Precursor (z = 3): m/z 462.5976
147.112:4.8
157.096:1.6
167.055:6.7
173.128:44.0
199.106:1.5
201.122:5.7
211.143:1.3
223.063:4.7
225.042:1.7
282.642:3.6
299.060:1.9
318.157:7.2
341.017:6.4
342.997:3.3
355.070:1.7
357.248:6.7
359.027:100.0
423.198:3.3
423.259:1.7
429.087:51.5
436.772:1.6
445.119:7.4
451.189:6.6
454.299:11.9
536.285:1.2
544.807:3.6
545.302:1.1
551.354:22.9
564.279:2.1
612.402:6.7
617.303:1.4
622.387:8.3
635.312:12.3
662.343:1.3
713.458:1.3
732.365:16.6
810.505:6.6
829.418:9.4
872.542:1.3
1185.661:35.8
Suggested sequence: SLPSEHLAPPPLK (very high)
Mods: none
Monoisotopic mass: 1384.7715 Da
Error: -0.3 ppm
Explained intensity: 40%
Backbone bonds with an ion: 8 of 12
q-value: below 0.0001
Species: Homo sapiens
Termini: one end was not made by the enzyme
Interpreted peaks:
147.112:4.8 <y1>
157.096:1.6 <n/a>
167.055:6.7 <n/a>
173.128:44.0 <a2>
199.106:1.5 <n/a>
201.122:5.7 <b2>
211.143:1.3 <n/a>
223.063:4.7 <n/a>
225.042:1.7 <n/a>
282.642:3.6 <n/a>
299.060:1.9 <n/a>
318.157:7.2 <n/a>
341.017:6.4 <n/a>
342.997:3.3 <n/a>
355.070:1.7 <n/a>
357.248:6.7 <y3>
359.027:100.0 <n/a>
423.198:3.3 <n/a>
423.259:1.7 <n/a>
429.087:51.5 <n/a>
436.772:1.6 <y8 2+>
445.119:7.4 <n/a>
451.189:6.6 <internal PSEH>
454.299:11.9 <y4>
536.285:1.2 <y10-NH3 2+>
544.807:3.6 <y10 2+>
545.302:1.1 <n/a>
551.354:22.9 <y5>
564.279:2.1 <internal PSEHL>
612.402:6.7 <n/a>
617.303:1.4 <n/a>
622.387:8.3 <y6>
635.312:12.3 <internal PSEHLA>
662.343:1.3 <n/a>
713.458:1.3 <n/a>
732.365:16.6 <n/a>
810.505:6.6 <n/a>
829.418:9.4 <n/a>
872.542:1.3 <y8>
1185.661:35.8 <y11>

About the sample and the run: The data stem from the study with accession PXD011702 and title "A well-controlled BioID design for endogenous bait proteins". The sample was prepared from Homo sapiens. Conditions of this sample: strain: HCT116; material: cells; treatment: doxorubicin and biotin; dose: doxorubicin 1 µM; biotin 50 µM; time: 24 h; medium: McCoy's 5A with dialyzed FBS; extract: streptavidin enrichment of biotinylated proteins. Digested with trypsin. Measurements were performed with Q Exactive as the instrument. Where isotope peaks gave a fragment's charge, it was converted to its singly charged m/z.